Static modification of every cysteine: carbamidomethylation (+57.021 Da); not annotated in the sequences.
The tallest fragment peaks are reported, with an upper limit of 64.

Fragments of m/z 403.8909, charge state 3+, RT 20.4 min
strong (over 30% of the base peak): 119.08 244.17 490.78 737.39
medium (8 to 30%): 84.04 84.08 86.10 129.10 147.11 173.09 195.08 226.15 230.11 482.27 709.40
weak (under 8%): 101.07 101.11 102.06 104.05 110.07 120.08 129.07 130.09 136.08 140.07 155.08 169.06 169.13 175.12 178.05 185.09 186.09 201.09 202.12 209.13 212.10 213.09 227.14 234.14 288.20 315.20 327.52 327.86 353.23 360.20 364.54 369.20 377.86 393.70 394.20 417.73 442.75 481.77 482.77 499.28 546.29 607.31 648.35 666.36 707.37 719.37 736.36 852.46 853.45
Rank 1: TQPVREPSAPK, confident, 99%
Monoisotopic mass: 1208.6513 Da
Error: -0.4 ppm
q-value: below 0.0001
Order not shown by the fragments: T1-Q2, P3-E6, P7-S8
Peak assignments: immonium E-18 at 84.04, immonium K-17 at 84.08, immonium Q at 101.07, immonium K at 101.11, immonium E at 102.06, y1-18 at 129.10, y1-17 at 130.09, y1 at 147.11, PS internal at 185.09, a2 at 202.12, b2-18 at 212.10, b2-17 at 213.09, y2-18 at 226.15, y2-17 at 227.14, b2 at 230.11, y2 at 244.17, y3 at 315.20, y9^3 at 327.52, y9^3 iso1 at 327.86, PVR internal at 353.23, y9-18^2 at 481.77, y9-17^2 at 482.27, y9^2 at 490.78, y5 at 499.28, y10-17^2 at 546.29, PVREPS internal at 666.36

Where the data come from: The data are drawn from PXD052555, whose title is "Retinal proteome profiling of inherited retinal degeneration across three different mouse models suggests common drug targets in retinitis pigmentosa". Organism of origin: Mus musculus. Conditions of this sample: material: retina; genotype: Pde6b rd10 homozygous; health: retinitis pigmentosa model; time: postnatal day 38; setting: dark rearing to postnatal day 28, then cyclic light rearing for 9 days; sex: male. Protein cleavage by trypsin. Fragmentation was carried out by HCD, with Q Exactive as the instrument.